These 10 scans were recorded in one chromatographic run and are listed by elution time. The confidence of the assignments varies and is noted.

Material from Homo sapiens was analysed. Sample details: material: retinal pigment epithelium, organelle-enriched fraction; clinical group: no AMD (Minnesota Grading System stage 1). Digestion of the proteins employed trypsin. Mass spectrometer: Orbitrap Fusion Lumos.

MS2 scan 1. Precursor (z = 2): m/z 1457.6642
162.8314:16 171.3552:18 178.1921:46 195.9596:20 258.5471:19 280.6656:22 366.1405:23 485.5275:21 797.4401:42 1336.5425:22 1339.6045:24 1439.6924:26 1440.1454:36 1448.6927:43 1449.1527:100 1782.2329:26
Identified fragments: none made
Top candidate: no confident match

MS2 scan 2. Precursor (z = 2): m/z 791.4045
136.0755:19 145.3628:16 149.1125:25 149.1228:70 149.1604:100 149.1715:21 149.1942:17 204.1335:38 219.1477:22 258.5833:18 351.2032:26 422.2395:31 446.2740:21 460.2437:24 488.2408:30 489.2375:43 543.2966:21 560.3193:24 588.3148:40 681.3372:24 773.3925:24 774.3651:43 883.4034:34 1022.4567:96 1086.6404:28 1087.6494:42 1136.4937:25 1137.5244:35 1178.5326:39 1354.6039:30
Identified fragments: none made
Top candidate: unassigned

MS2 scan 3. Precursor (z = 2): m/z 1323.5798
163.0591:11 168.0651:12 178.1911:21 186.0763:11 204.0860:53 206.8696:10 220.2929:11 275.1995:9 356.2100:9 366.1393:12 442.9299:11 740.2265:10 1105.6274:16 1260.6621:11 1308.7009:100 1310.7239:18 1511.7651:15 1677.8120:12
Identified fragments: none made
Top candidate: not identified

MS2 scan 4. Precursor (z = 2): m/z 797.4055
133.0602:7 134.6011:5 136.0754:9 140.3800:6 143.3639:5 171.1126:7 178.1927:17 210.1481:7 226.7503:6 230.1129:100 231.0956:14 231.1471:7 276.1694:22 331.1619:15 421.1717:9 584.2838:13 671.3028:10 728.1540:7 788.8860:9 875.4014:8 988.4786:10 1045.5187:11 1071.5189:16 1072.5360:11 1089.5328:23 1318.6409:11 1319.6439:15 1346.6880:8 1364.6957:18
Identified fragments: none made
Top candidate: no peptide assigned

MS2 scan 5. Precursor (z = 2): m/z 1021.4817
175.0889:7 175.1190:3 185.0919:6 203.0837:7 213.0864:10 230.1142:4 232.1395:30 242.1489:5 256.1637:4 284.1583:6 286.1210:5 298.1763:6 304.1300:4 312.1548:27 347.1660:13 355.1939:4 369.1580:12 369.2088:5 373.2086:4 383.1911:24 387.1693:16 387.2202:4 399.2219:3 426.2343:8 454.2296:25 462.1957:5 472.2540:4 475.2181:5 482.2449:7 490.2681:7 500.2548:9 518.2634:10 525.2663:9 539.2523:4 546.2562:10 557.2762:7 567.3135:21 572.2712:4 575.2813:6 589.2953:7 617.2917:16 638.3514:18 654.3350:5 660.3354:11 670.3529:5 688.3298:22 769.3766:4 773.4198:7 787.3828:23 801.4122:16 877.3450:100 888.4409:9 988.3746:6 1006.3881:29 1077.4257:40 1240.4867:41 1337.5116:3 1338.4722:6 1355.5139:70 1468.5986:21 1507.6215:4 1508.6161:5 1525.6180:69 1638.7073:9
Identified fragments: none made
Top candidate: unidentified
Seems to contain ions of: AMTTLGIDYAEPSC[Carbamidomethyl]ADDGR, charge 2, m/z 1021.94; its peaks: 175.1190: y1+; 203.0837: b2+; 232.1395: y2+; 304.1300: b3+; 347.1660: y3+; 462.1957: y4+; 518.2634: b5+; 575.2813: b6+; 877.3450: y8+; 1006.3881: y9+; 1077.4257: y10+; 1240.4867: y11+; 1355.5139: y12+; 1468.5986: y13+; 1525.6180: y14+; 1638.7073: y15+

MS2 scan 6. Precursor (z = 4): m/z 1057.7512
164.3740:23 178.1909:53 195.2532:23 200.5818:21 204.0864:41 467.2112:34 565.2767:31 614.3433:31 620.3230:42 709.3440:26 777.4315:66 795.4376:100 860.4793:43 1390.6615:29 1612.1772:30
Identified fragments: none made
Top candidate: no reliable match

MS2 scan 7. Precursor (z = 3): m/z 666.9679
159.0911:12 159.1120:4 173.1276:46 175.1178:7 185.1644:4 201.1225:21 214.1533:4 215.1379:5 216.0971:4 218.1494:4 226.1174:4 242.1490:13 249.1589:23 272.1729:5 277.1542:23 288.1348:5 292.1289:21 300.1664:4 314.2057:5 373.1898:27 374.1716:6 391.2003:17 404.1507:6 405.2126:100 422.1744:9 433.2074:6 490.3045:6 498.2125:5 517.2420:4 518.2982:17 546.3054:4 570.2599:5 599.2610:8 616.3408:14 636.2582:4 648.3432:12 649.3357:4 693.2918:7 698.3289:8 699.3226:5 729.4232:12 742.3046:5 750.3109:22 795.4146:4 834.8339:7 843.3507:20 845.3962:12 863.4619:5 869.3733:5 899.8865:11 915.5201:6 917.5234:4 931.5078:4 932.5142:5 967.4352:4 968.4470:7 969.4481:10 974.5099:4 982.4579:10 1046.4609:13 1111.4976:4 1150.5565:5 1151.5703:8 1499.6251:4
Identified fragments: none made
Top candidate: not identified

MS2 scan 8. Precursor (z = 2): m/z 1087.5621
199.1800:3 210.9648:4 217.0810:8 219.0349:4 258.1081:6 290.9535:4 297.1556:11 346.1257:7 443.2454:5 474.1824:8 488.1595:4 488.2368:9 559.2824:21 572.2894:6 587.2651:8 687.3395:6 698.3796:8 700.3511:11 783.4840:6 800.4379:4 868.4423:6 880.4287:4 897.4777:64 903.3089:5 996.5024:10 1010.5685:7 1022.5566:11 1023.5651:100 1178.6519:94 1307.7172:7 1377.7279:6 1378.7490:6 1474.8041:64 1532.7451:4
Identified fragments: none made
Top candidate: none found

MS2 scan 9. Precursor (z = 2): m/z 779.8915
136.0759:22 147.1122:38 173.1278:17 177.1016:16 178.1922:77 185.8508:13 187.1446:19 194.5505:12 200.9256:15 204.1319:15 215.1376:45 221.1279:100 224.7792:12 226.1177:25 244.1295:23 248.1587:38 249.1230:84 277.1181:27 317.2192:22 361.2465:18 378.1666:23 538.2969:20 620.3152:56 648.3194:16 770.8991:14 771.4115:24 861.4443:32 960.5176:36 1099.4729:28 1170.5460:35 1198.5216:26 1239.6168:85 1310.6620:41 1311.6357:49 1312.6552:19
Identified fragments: none made
Top candidate: unknown

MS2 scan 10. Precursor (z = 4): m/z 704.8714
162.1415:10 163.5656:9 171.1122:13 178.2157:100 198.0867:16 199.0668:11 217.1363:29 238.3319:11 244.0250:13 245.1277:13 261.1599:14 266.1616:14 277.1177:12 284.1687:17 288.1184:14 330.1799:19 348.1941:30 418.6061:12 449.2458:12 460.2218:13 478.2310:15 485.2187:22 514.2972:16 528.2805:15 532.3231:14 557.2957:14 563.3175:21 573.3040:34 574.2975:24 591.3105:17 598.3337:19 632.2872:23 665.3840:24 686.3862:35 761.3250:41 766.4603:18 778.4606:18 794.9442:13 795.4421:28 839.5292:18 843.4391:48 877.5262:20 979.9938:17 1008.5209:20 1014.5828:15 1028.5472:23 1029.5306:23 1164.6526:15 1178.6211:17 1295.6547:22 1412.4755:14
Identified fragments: none made
Top candidate: not identified
Seems to contain ions of: C[Carbamidomethyl]GPGLFEVGSEPFYHLFDGQALLHK, charge 4, m/z 705.35; its peaks: 485.2187: b5+; 632.2872: b6+; 761.3250: b7+; 766.4603: y7+; 1028.5472: y9+